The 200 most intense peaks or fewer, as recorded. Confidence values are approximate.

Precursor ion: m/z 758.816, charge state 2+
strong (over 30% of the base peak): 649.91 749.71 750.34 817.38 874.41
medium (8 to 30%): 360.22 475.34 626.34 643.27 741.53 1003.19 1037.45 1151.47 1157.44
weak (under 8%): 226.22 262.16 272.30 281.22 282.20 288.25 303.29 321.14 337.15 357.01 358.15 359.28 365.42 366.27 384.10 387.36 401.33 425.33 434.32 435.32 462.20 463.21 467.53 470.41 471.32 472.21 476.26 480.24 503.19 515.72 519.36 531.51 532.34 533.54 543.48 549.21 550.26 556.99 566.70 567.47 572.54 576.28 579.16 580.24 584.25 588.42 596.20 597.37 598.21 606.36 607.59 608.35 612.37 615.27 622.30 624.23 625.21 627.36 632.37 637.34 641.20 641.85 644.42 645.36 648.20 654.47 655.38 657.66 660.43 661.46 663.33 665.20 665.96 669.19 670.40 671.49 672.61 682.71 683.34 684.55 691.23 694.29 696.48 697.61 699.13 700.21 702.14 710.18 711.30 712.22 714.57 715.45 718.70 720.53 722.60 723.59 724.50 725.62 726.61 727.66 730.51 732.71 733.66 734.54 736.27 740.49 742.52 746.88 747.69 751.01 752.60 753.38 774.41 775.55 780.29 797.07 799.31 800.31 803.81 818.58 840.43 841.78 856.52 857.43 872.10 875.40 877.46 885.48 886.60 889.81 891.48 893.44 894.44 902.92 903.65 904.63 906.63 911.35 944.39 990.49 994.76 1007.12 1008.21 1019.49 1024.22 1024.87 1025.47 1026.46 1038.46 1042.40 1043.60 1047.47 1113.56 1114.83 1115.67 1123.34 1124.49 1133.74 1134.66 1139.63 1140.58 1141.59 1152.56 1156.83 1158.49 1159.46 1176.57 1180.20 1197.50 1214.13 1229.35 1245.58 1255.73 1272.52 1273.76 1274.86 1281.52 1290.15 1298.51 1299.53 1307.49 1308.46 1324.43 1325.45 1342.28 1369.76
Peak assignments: 360.22 [y3+] | 475.34 [y4+] | 606.36 [y5+] | 817.38 [y7+] | 874.41 [y8+] | 1037.45 [y9+] | 519.36 [y9++] | 1151.47 [y10+] | 576.28 [y10++] | 1298.51 [y11+] | 649.91 [y11++] | 480.24 [b4+] | 643.27 [b5+] | 700.21 [b6+] | 911.35 [b8+] | 1042.40 [b9+] | 1157.44 [b10+] | 856.52 [y8-H2O+] | 857.43 [y8-NH3+] | 625.21 [b5-H2O+] | 626.34 [b5-NH3+] | 683.34 [b6-NH3+] | 894.44 [b8-NH3+] | 1025.47 [b9-NH3+] | 1325.45 [b12-NH3+] | 615.27 [a5+] | 749.71 [precursor-H2O++] | 476.26 [y4+ iso1] | 627.36 [b5-NH3+ iso1] | 644.42 [b5+ iso1] | 875.40 [y8+ iso1] | 1026.46 [b9-NH3+ iso1] | 1038.46 [y9+ iso1] | 1152.56 [y10+ iso1] | 1158.49 [b10+ iso1] | 1299.53 [y11+ iso1]
Suggested sequence: SMFNYGPNMDGQR
Assignment confidence: 0.99
Not ruled out: -
Molecular formula: C63H93N19O21S2
Calculated mass: 1515.6235 Da
Intensity explained: 61%
Bond coverage: 8 of 12
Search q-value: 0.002
Source protein: Reflectin-like protein A2 (D3UA44)
Protein positions: 68-80
Observed mass: 1515.617 Da

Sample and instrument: Species sampled: Doryteuthis pealeii. The sample: extract: SDS-PAGE in-gel tryptic digest. Protease for the digest: trypsin. Fragment spectra were generated by CID and measured on LTQ Orbitrap. MS2 resolution: low (0.5 m/z tolerance).